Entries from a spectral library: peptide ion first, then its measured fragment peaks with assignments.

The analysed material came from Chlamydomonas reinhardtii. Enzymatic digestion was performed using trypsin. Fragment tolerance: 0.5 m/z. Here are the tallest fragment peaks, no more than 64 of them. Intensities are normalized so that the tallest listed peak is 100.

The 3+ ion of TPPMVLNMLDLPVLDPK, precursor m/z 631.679
* 244.15,15 [y2]
* 334.77,16 [y6^2]
* 359.20,8 [y3]
* 360.16,3
* 391.46,5 [y7^2]
* 425.26,17
* 426.28,4
* 442.88,13 [b8^2]
* 472.36,3 [y4]
* 474.29,6
* 499.27,16 [b9^2]
* 499.91,15
* 505.50,7 [y9^2]
* 526.32,10 [b5]
* 527.28,3 [b5 M+1]
* 538.38,3
* 548.24,3
* 556.96,20 [b10^2]
* 557.93,6
* 570.60,3
* 571.36,5 [y5]
* 587.33,7
* 588.42,3
* 604.52,4 [b11-18^2]
* 605.28,7
* 613.53,54 [b11^2]
* 614.40,33
* 615.49,4
* 619.73,15
* 620.49,6
* 622.44,5
* 639.41,7 [b6]
* 640.42,3 [b6 M+1]
* 662.12,4 [b12^2]
* 668.43,100 [y6]
* 669.38,38 [y6 M+1]
* 670.33,8
* 711.60,12 [b13^2]
* 712.46,4
* 753.47,17 [b7]
* 754.43,8 [b7 M+1]
* 768.10,15 [b14^2]
* 768.89,5
* 781.51,11 [y7]
* 782.49,6 [y7 M+1]
* 848.23,3 [y15^2]
* 867.41,4
* 878.50,3
* 884.53,31 [b8]
* 885.52,18 [b8 M+1]
* 886.54,8
* 896.58,49 [y8 or y16^2]
* 897.55,27
* 898.56,6
* 981.70,3
* 997.67,3 [b9]
* 1009.71,6 [y9]
* 1010.67,4 [y9 M+1]
* 1112.63,35 [b10]
* 1113.60,22 [b10 M+1]
* 1114.63,11
* 1225.79,15 [b11]
* 1226.74,11 [b11 M+1]
* 1227.72,6
Assignment confidence: 99%

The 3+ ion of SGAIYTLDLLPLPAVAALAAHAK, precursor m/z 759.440
* 301.20,7
* 329.17,6 [b4]
* 492.31,8 [b5]
* 510.45,13 [y11^2]
* 575.29,14 [b6-18]
* 577.55,12
* 593.32,7 [b6]
* 615.64,80 [y13^2]
* 616.71,6
* 644.41,5
* 646.42,9
* 671.93,37 [y14^2]
* 672.70,30
* 677.44,5
* 681.77,12
* 687.14,10
* 688.36,23 [b7-18]
* 689.38,9 [b7-18 M+1]
* 696.06,7
* 701.71,6
* 702.60,5
* 706.42,11 [b7]
* 717.50,6
* 728.69,28 [y15^2]
* 729.67,8
* 741.20,20
* 741.98,17
* 743.48,6
* 744.72,8
* 747.35,14
* 748.21,7
* 774.45,19
* 775.48,8
* 786.26,64 [y16^2]
* 787.10,8
* 816.58,10
* 821.46,6 [b8]
* 842.73,48 [y17^2]
* 843.60,12
* 851.89,7
* 852.52,7
* 872.41,6
* 873.31,7
* 879.82,14
* 893.33,73 [y18^2]
* 894.22,17
* 916.61,6 [b9-18]
* 934.57,10 [b9]
* 959.30,7
* 965.78,12 [y19-18^2]
* 966.69,6
* 974.82,100 [y19^2]
* 975.59,25
* 1016.88,6
* 1017.75,8
* 1019.71,12 [y11]
* 1020.75,6 [y11 M+1]
* 1029.66,5 [b10-18]
* 1047.63,10 [b10]
* 1048.62,6 [b10 M+1]
* 1153.64,7
* 1154.61,6
* 1229.85,27 [y13]
* 1230.85,12 [y13 M+1]
Assignment confidence: 99%

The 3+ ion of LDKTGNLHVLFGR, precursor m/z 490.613
* 193.07,6
* 229.07,4 [b2]
* 262.05,6
* 288.34,5
* 364.83,9 [y6^2 or b10^3]
* 379.15,9 [y3]
* 401.29,4
* 408.60,8
* 409.33,9
* 414.68,39 [y11^3]
* 415.52,4
* 417.45,4
* 420.41,4
* 426.35,14
* 431.39,10 [b8-18^2]
* 440.31,22 [b8^2 or b4-18]
* 441.23,3
* 447.47,3
* 452.54,9
* 453.31,9
* 454.97,9
* 455.95,11
* 457.07,4
* 458.40,9 [b4]
* 463.36,11
* 464.32,8
* 466.92,5
* 471.56,10
* 472.16,27
* 472.99,77
* 475.51,10
* 476.36,5
* 477.42,7
* 478.23,7
* 478.97,53
* 479.81,6
* 480.99,100 [b9-18^2]
* 481.85,70
* 482.72,5
* 483.89,4
* 484.78,17 [precursor-18^3]
* 506.79,10 [y9^2]
* 529.37,8
* 548.33,5
* 557.39,37 [y10^2]
* 558.32,6
* 591.33,22 [y5]
* 592.34,7 [y5 M+1]
* 612.50,4
* 620.47,4
* 621.59,36 [y11^2]
* 622.45,4
* 657.38,18
* 658.29,3
* 666.51,6
* 675.02,7
* 678.67,13
* 679.54,10
* 683.70,5
* 734.35,7
* 742.39,4 [b7]
* 770.42,6
* 806.36,4
* 883.54,4
Assignment confidence: 99%